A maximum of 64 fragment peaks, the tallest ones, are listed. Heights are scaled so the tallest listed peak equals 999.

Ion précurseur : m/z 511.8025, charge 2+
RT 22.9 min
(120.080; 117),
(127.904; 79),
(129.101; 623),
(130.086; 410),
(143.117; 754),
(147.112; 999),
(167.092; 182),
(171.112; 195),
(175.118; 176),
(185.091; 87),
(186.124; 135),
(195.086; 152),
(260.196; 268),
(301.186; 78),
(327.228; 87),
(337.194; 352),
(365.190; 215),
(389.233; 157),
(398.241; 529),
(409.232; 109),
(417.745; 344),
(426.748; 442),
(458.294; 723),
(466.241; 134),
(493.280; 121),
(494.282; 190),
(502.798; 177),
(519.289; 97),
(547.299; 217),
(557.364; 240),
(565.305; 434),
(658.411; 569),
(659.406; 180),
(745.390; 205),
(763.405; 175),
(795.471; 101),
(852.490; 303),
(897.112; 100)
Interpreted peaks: y1-H2O at 129.101, y1-NH3 at 130.086, a2 at 143.117, y1 at 147.112, int. GH-CO at 167.092, b2 at 171.112, int. GH at 195.086, y2 at 260.196, a4 at 337.194, b4 at 365.190, y7-H2O^2 at 389.233, y7^2 at 398.241, y8-H2O^2 at 417.745, y8^2 at 426.748, y4 at 458.294, b5 at 466.241, precursor-H2O^2 at 502.798, b6-H2O at 547.299, y5 at 557.364, b6 at 565.305, y6 at 658.411, b8-H2O at 745.390, b8 at 763.405, y7 at 795.471, y8 at 852.490
Possible peptides:
1. GLGHTVPTLK [0.99]
Mass error: -1.5 ppm; Cleavages seen: 7 of 9; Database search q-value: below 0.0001; Taxon: Caenorhabditis elegans; Neutral mass: 1021.590 Da; Order not shown by the fragments: G1-L2, P7-T8

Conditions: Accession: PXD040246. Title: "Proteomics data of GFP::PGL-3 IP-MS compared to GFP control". Sample source (organism): Caenorhabditis elegans. Sample details: material: embryos; treatment: heat stress (26 °C); extract: GFP-Trap immunoprecipitation. Proteins were subjected to digestion with trypsin. Which instrument and fragmentation? Orbitrap Exploris 480 and HCD.